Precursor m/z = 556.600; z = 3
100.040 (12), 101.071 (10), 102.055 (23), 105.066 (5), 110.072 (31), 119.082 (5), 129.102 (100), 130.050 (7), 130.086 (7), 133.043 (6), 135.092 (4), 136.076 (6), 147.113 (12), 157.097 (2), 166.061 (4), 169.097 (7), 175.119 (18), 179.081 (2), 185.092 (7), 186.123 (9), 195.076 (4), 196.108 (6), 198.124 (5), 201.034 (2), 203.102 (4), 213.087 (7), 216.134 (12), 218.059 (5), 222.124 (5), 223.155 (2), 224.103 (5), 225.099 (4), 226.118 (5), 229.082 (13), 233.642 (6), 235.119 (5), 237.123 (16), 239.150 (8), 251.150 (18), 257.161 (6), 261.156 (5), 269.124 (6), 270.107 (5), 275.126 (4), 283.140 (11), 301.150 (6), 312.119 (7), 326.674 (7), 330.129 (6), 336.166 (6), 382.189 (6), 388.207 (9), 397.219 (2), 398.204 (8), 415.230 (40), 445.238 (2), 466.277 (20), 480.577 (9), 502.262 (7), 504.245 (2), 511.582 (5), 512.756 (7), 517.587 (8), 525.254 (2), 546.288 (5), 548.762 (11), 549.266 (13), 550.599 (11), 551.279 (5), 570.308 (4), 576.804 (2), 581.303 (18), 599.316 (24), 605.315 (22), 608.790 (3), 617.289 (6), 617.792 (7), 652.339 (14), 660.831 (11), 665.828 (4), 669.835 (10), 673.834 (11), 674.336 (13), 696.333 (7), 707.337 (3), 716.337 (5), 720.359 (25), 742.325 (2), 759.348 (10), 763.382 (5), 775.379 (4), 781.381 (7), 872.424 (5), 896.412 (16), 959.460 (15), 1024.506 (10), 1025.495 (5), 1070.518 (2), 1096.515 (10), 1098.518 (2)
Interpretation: [Acetyl]-GETEGKKDEADYKR
Estimated confidence: near certain, 99%
Mods: acetylation on the N-terminus | Molecular formula: C69H110N20O28 | Calculated mass: 1666.7798 Da | Matched intensity: 31% | Protein: Dynein axonemal light chain 4 (DNAL4, O96015) | Location: 2-15 | Taxon: Homo sapiens | Order not fixed by the main ion series: Y12-K13
Assigned peaks: 720.359 (y12(2+)), 102.055 (imm E), 605.315 (y10(2+)), 466.277 (y3), 175.119 (y1), 581.303 (y4), 896.412 (y7), 652.339 (y5), 229.082 (b2), 100.040 (b1), 550.599 (parent-H2O(3+)), 660.831 (y11-H2O(2+)), 669.835 (y11(2+)), 1024.506 (y8), 480.577 (y12(3+)), 512.756 (y8(2+)), 326.674 (y5(2+)), 312.119 (b3-H2O), 781.381 (y6), 233.642 (y3(2+)), 382.189 (y6-H2O(2+)), 136.076 (imm Y), 330.129 (b3), 504.245 (y8-NH3(2+)), 576.804 (y9(2+))

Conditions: The specimen is from Homo sapiens. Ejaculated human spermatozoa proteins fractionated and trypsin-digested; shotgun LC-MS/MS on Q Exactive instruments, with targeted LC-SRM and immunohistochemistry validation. Sample conditions: material: ejaculated spermatozoa. The protease here was trypsin. Peptides were fragmented with HCD.